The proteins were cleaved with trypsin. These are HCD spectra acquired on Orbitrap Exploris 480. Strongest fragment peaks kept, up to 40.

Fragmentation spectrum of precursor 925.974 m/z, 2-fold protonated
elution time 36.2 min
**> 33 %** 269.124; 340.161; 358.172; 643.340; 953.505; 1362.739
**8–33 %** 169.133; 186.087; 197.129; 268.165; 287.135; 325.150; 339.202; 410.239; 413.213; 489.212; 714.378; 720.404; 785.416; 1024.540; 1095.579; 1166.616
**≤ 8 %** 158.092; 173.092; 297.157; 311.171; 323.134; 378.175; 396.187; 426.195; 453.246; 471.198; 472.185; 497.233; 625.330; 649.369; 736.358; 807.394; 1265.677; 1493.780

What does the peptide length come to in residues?
The peptide has 20 residues.

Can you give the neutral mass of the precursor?
Applying (m/z − 1.00728) × 2 yields 1849.933 Da.

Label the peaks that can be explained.
158.092 -> a(2), 169.133 -> internal-PV-CO, 173.092 -> internal-AT, 186.087 -> b(2), 197.129 -> internal-PV, 268.165 -> internal-PVA, 269.124 -> b(3)-H2O, 287.135 -> b(3), 297.157 -> internal-PAQ, 311.171 -> internal-AAAP, 339.202 -> internal-PVAA, 340.161 -> b(4)-H2O, 358.172 -> b(4), 410.239 -> internal-PVAAA, 471.198 -> b(5)-H2O, 472.185 -> b(5)-NH3, 489.212 -> b(5), 497.233 -> internal-PAQEA, 625.330 -> y(6)-H2O, 643.340 -> y(6), 714.378 -> y(7), 785.416 -> y(8), 953.505 -> y(10), 1024.540 -> y(11), 1095.579 -> y(12), 1166.616 -> y(13), 1265.677 -> y(14), 1362.739 -> y(15), 1493.780 -> y(16)

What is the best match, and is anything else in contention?
1. NATAMPVAAAPAAAPAQEAK	99%

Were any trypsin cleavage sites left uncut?
The peptide contains none.

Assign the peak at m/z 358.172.
The m/z 358.172 peak is b(4), meaning the first 4 residues (NATA), charge 1+.

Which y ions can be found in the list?
y6, y7, y8, y10, y11, y12, y13, y14, y15 and y16.

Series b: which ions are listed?
b2, b3, b4 and b5.